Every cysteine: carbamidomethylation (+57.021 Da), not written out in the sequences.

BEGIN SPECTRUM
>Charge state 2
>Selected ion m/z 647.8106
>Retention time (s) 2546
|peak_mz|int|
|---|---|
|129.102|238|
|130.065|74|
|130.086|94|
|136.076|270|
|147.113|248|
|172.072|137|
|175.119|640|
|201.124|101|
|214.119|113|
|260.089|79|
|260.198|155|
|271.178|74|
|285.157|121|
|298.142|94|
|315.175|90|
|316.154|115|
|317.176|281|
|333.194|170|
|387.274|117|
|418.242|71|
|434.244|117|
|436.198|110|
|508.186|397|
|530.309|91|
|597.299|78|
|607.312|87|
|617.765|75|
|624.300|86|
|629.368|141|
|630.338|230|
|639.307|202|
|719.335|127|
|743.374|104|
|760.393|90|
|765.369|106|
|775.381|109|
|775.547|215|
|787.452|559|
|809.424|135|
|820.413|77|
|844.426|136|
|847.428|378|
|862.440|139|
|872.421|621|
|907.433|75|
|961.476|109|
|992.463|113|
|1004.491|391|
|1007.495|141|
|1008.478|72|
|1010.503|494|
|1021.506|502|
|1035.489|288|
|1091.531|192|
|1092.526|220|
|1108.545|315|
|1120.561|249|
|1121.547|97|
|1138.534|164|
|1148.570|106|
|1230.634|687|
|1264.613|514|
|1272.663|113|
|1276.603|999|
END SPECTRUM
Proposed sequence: WSPDKEINQR, carrying a sodium ion in place of a proton (+21.982 Da) at an undetermined site 0.90
Peak labels: 175.119 [y1] | 508.186 [b4] | 530.309 [y4] | 639.307 [precursor-NH3++] | 787.452 [y6] | 907.433 [y7-NH3] | 992.463 [b8] | 1004.491 [y8-NH3] | 1021.506 [y8] | 1091.531 [y9-NH3] | 1092.526 [y9-NH3 iso1] | 1108.545 [y9]

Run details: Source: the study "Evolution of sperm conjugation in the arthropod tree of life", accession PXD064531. The sample: organism: Cuerna striata; material: spermatostyles (pooled from several males); extract: SDS-PAGE gel slice, in-gel tryptic digest; fraction: gel slice 2. Protease for the digest: trypsin. Which instrument? Orbitrap Fusion Lumos.